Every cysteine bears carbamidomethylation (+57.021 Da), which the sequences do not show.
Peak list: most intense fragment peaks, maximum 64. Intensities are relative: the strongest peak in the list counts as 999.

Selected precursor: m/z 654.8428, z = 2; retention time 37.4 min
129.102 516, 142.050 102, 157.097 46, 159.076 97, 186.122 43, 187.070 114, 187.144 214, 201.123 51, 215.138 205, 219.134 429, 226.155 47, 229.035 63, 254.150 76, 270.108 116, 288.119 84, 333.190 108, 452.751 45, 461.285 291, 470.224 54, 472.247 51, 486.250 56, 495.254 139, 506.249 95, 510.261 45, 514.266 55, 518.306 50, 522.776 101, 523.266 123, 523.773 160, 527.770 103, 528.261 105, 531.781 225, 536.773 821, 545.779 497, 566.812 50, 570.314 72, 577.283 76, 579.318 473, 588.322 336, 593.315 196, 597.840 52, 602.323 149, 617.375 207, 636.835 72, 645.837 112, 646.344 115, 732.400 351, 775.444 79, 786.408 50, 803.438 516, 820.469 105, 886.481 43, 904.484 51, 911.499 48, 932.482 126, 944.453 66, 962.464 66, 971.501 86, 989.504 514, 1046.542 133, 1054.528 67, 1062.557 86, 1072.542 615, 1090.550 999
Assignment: KGFKGVDAQ[Deamidated]GTLS
Probability correct: 0.99
Other contenders: none close
PTMs: deamidation on Q9; Chemical formula: C57H93N15O20; Theoretical neutral mass: 1307.6721 Da; Precursor mass error: -0.8 ppm; Source protein: Myelin basic protein (MBP, P02686); Location: 273-285; Protein's organism: Homo sapiens; Precursor neutral mass: 1307.671 Da
Labelled peaks: 129.102 is internal GV-CO | 157.097 is internal GV | 159.076 is internal GT | 186.122 is b_2+ | 187.070 is internal DA | 187.144 is internal TL-CO | 201.123 is y_2-H2O+ | 215.138 is internal TL | 219.134 is y_2+ | 270.108 is internal Q[Deamidated]GT-H2O | 288.119 is internal Q[Deamidated]GT | 333.190 is b_3+ | 461.285 is b_4+ | 486.250 is b_10-H2O++ | 495.254 is b_10++ | 506.249 is y_5+ | 518.306 is b_5+ | 536.773 is b_11-H2O++ | 545.779 is b_11++ | 577.283 is y_6+ | 593.315 is b_12-H2O++ | 602.323 is b_12++ | 617.375 is b_6+ | 645.837 is parent-H2O++ | 646.344 is parent-H2O++ 13C | 732.400 is b_7+ | 775.444 is a_8+ | 786.408 is b_8-NH3+ | 803.438 is b_8+ | 904.484 is a_9+ | 932.482 is b_9+ | 971.501 is b_10-H2O+ | 989.504 is b_10+ | 1062.557 is a_11+ | 1072.542 is b_11-H2O+ | 1090.550 is b_11+

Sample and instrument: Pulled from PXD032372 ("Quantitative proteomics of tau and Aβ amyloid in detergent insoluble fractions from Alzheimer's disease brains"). The origin of the sample is Homo sapiens. Sample conditions: material: frontal cortex; clinical group: Alzheimer's disease. Protease used: Lys-N. MS/MS on Orbitrap Eclipse, fragmentation by HCD.